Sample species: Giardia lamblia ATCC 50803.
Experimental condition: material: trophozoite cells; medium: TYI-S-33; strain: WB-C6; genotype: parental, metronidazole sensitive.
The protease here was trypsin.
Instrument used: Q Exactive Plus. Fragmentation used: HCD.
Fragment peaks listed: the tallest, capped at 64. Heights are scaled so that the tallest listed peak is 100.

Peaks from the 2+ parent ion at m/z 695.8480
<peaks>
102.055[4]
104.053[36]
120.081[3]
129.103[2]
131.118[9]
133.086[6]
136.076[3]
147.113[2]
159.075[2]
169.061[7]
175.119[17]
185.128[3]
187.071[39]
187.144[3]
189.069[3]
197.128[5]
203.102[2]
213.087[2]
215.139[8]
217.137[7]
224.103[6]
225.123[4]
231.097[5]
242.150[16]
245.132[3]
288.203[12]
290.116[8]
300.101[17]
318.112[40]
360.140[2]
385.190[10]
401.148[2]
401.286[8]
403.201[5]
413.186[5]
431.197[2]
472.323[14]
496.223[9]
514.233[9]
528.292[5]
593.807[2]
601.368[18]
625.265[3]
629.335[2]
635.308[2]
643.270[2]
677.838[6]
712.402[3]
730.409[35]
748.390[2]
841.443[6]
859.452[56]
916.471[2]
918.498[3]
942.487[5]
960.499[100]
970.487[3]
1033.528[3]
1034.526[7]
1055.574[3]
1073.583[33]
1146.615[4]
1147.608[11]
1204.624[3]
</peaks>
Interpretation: EGMLTEEEALLR [very high]
Calculated monoisotopic mass: 1389.6810 Da
Mass error: +0.3 ppm
Explained intensity: 82%
Backbone bonds with an ion: 10 of 11
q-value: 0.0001
Annotated peaks: 102.055 a1 | 104.053 immonium M | 159.075 a2 | 169.061 b2-H2O | 175.119 y1 | 185.128 internal AL | 187.071 b2 | 187.144 internal LT-CO | 189.069 internal GM | 197.128 internal LT-H2O | 203.102 internal TE-CO | 213.087 internal TE-H2O | 215.139 internal LT | 217.137 internal ML-CO | 231.097 internal TE | 245.132 internal ML | 288.203 y2 | 290.116 a3 | 300.101 b3-H2O | 318.112 b3 | 360.140 internal TEE | 401.286 y3 | 403.201 a4 | 413.186 b4-H2O | 431.197 b4 | 472.323 y4 | 514.233 b5-H2O | 528.292 y9-H2O++ | 593.807 y10-H2O++ | 601.368 y5 | 643.270 b6-H2O | 712.402 y6-H2O | 730.409 y6 | 841.443 y7-H2O | 859.452 y7 | 942.487 y8-H2O | 960.499 y8 | 1055.574 y9-H2O | 1073.583 y9 | 1204.624 y10